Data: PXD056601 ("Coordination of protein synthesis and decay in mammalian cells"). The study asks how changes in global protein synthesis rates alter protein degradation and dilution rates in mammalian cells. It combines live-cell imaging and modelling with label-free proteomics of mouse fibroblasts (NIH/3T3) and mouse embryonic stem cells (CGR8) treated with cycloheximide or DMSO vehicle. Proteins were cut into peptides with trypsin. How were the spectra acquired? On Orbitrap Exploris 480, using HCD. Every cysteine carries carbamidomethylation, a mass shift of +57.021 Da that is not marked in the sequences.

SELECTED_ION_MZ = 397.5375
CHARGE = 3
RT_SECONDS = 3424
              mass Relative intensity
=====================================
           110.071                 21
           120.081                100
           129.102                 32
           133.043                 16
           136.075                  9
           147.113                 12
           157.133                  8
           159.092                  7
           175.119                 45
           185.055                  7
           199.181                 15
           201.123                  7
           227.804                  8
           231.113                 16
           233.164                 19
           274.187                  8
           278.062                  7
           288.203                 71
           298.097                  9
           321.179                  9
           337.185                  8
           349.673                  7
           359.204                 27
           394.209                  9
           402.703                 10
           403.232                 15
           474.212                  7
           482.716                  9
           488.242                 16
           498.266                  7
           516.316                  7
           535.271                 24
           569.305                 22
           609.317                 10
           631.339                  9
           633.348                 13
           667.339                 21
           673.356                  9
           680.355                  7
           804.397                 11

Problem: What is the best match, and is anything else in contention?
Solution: IICHSYLER
How sure: 98%

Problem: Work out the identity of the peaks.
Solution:
175.119  y1
667.339  y5
110.071  imm H
133.043  imm C(cam)
199.181  a2
804.397  y6
402.703  y6^2+
482.716  y7^2+
136.075  imm Y
474.212  y7-17^2+

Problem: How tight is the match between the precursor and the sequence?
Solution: The calculated m/z comes out at 397.5377, for an error of -0.6 ppm.

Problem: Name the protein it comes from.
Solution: Inner centromere protein (Incenp, Q9WU62), residues 329 to 337.